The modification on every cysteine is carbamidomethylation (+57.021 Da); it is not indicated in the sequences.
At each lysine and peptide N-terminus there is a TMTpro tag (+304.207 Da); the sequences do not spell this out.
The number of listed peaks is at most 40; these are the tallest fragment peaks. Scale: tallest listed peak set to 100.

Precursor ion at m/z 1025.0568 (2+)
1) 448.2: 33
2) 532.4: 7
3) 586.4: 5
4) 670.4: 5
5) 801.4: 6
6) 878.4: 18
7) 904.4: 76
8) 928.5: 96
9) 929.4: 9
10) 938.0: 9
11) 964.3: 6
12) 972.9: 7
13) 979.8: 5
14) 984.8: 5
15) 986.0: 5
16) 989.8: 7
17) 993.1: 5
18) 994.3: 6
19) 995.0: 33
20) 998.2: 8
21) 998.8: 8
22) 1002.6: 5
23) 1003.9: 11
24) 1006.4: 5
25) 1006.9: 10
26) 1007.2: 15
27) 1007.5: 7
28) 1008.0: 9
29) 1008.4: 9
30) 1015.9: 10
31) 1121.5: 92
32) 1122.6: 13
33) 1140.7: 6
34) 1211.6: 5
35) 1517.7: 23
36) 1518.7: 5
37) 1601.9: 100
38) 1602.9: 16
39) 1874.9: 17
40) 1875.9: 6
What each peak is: 448.2 y4, 532.4 b2, 670.4 b10²⁺, 801.4 b12²⁺, 928.5 b6, 929.4 b6 iso1, 938.0 b15²⁺, 1008.4 y9, 1015.9 precursor-H2O²⁺, 1121.5 y10, 1122.6 y10 iso1, 1140.7 b8, 1211.6 b9, 1517.7 y14, 1518.7 y14 iso1, 1601.9 b12, 1602.9 b12 iso1, 1874.9 b15, 1875.9 b15 iso1
Match: ARPIADLVAQFDSGER, probability 99%
Calculated monoisotopic mass: 2048.0975 Da | Precursor error: +0.7 ppm | Intensity explained: 65% | Bond coverage: 8 of 15 | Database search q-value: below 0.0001 | Source protein: Leucine--tRNA ligase (leuS, A0A291Q861) | Species: Streptomyces formicae

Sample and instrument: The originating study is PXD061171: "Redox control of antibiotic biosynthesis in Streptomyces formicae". This one is from Streptomyces formicae. Proteins were digested with trypsin. Instrument used: Orbitrap Eclipse. Fragmentation used: CID. Fragment masses are of low resolution, good to about 0.5 m/z.